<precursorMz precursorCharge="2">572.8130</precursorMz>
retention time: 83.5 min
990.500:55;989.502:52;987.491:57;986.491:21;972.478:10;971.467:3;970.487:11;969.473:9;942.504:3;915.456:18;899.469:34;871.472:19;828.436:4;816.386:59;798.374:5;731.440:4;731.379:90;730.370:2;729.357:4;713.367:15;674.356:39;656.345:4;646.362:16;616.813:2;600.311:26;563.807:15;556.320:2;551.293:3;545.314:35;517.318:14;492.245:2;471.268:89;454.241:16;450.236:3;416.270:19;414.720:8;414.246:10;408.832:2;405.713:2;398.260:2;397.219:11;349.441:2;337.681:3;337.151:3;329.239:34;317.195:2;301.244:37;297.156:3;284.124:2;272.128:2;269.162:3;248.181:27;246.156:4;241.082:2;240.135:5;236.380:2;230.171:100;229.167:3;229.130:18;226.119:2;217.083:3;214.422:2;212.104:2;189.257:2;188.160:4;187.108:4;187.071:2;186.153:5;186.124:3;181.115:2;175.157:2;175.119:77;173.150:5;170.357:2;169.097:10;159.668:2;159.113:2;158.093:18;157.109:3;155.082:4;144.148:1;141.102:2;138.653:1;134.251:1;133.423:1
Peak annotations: {"141.102": "internal PA-CO", "155.082": "internal GP", "157.109": "y1-H2O", "158.093": "y1-NH3", "169.097": "internal PA", "175.119": "y1", "187.071": "internal EG", "217.083": "internal SE", "226.119": "internal GPA", "229.130": "y2-NH3", "230.171": "cleaved tag", "240.135": "internal PAA", "246.156": "y2", "284.124": "internal EGP", "297.156": "internal GPAA", "301.244": "a1", "317.195": "y3", "329.239": "b1", "397.219": "y4-NH3", "398.260": "b2-H2O", "414.246": "y4", "416.270": "b2", "454.241": "y5-NH3", "471.268": "y5", "517.318": "a3", "545.314": "b3", "563.807": "precursor-H2O++", "600.311": "y6", "646.362": "a4", "656.345": "b4-H2O", "674.356": "b4", "713.367": "b5-H2O", "729.357": "y7", "731.379": "b5", "798.374": "y8-H2O", "816.386": "y8", "828.436": "b6", "871.472": "a7", "899.469": "b7"}
Proposed sequence: (tmt)-VSEEGPAAR (0.99)
Formula: C45[13C]4H82N13[15N]O17
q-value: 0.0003
Species: Homo sapiens
Measured neutral mass: 1143.611 Da

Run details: Sample organism: Homo sapiens. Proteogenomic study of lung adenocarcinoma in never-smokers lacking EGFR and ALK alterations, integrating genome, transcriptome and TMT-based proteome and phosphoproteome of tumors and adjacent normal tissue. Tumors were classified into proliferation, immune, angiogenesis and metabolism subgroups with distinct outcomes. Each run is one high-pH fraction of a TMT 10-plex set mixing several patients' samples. Sample conditions: material: lung tissue; clinical group: never-smoker lung adenocarcinoma without EGFR or ALK alteration; extract: tryptic peptides, high-pH reversed-phase fraction, global proteome; fraction: 12. Proteolysis was carried out with trypsin. These are HCD spectra acquired on Q Exactive.